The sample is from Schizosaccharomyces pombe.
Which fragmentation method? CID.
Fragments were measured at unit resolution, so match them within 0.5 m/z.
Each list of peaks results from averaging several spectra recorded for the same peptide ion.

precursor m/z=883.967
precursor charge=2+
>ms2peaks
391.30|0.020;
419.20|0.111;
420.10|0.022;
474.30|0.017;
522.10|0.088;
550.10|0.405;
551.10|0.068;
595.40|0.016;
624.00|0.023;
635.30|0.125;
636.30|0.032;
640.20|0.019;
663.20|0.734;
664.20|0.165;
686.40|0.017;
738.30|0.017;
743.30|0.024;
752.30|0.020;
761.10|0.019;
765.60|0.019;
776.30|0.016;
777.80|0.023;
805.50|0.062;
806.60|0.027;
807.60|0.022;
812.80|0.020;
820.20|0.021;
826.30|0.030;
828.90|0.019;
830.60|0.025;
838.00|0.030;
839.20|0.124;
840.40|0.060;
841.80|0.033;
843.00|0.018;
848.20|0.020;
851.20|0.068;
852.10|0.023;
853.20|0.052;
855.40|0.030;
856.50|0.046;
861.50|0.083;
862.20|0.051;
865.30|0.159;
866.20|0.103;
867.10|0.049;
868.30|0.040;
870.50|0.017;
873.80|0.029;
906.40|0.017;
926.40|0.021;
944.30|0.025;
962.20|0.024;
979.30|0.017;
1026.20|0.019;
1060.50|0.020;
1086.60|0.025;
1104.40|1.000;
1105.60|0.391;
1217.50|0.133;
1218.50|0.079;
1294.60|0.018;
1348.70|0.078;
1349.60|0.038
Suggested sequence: Q(-17.03)GIHMIPTTPISGYLR
Assignment confidence: 99%
PTMs: cyclisation to pyroglutamate on Q1 | Chemical formula: C80H127N21O22S | Matched intensity: 71% | Bond coverage: 5 of 15 | Protein: Ascus wall glucan endo-1,3-beta-D-glucosidase (eng2, Q09850) | Position in protein: 617-632 | Organism: Schizosaccharomyces pombe | Order taken from the database: Q1-H4, P7-T8, P10-R16
Peak assignments: 805.50 y7, 1104.40 y10, 1217.50 y11, 1348.70 y12, 419.20 b4, 550.10 b5, 663.20 b6, 861.50 b8, 1086.60 y10-H2O, 944.30 b9-H2O, 522.10 a5, 635.30 a6, 420.10 b4 M+1, 551.10 b5 M+1, 664.20 b6 M+1, 806.60 y7 M+1, 1105.60 y10 M+1, 1218.50 y11 M+1, 1349.60 y12 M+1